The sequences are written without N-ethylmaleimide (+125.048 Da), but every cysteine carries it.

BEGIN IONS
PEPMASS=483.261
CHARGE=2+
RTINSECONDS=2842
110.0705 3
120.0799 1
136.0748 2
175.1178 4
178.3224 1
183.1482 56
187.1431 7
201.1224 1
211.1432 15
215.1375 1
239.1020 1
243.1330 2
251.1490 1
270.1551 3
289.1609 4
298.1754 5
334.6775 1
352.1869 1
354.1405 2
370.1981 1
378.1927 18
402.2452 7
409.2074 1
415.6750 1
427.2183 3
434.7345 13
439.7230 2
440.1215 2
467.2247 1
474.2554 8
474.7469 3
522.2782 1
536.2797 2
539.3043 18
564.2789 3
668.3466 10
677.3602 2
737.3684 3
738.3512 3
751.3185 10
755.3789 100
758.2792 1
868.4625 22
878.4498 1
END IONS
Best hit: PISEHINR [0.99]
Bonds covered: 7 of 7; Residues the ladder does not order: none
Ions assigned:
| m/z | ion |
|---|---|
| 110.07 | Imm-H |
| 175.12 | y1 |
| 183.15 | a2 |
| 201.12 | int(IS) |
| 211.14 | b2 |
| 251.15 | int(HI) |
| 270.16 | y4^2+ |
| 289.16 | y2 |
| 298.18 | b3 |
| 334.68 | y5^2+ |
| 354.14 | int(SEH) |
| 378.19 | y6^2+ |
| 402.25 | y3 |
| 409.21 | b4-H2O |
| 427.22 | b4 |
| 434.73 | y7^2+ |
| 467.22 | int(ISEH) |
| 474.26 | precursor-H2O^2+ |
| 474.75 | precursor-NH3^2+ |
| 522.28 | y4-NH3 |
| 536.28 | a5 |
| 539.30 | y4 |
| 564.28 | b5 |
| 668.35 | y5 |
| 677.36 | b6 |
| 737.37 | y6-H2O |
| 738.35 | y6-NH3 |
| 755.38 | y6 |
| 868.46 | y7 |

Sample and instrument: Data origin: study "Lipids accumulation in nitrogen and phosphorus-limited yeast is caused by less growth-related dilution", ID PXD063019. Species listed for the study: Yarrowia lipolytica and Rhodotorula toruloides. Conditions of this sample: strain: IFO0880; material: cells; method: label-free data-dependent acquisition, Orbitrap Fusion Lumos. Proteolysis was carried out with trypsin. Which fragmentation method? HCD.